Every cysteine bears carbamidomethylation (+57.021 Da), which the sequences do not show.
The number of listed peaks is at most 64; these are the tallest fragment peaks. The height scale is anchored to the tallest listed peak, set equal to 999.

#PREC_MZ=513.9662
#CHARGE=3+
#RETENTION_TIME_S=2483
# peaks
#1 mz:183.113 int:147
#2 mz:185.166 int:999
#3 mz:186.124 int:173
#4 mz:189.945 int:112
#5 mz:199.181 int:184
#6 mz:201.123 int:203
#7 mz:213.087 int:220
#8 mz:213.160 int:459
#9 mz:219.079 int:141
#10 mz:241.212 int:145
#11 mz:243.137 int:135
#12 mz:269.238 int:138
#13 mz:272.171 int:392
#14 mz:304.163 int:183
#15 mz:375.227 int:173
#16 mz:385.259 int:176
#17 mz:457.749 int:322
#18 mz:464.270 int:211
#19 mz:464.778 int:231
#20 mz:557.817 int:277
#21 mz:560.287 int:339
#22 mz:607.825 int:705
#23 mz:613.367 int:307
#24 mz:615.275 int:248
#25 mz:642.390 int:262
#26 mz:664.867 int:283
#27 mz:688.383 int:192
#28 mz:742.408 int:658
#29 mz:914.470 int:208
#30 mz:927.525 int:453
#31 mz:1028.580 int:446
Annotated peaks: y2 +PR 272.171, y3 +L 385.259, y5 +EK(succ) 742.408, y7²⁺ +GK 464.270, y8 +T 1028.580, y10²⁺ +GE 607.825, b2 +VL 213.160, b6 613.367, b9 +GKE 927.525, a2 185.166, GK internal 186.124
Leading candidate: VLLGETGKEK(succ)LPR [85%]
Theoretical neutral mass: 1538.8668 Da
Precursor mass error: +6.5 ppm
Share of listed intensity explained: 55%
Bonds covered: 8 of 12
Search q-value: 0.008
Organism: Homo sapiens
Order not fixed by the main ion series: V1-L2, G4-E5, G7-K8, P12-R13

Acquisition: Biological source: Homo sapiens. Formaldehyde crosslinking, nuclei isolation, urea/SDS washes of chromatin, sonication to 200 bp, streptavidin agarose pull-down of biotinylated dCas9, trypsin digestion; label-free LC-MS/MS on a Q Exactive. Sample details: strain: HEK293 stably expressing dCas9BAP and BirA; material: crosslinked chromatin; treatment: DSE guide RNA (G3); time: 24 h after guide transfection; extract: streptavidin pull-down of biotinylated dCas9. Digestion was done with trypsin. Recorded with HCD fragmentation (instrument: Q Exactive).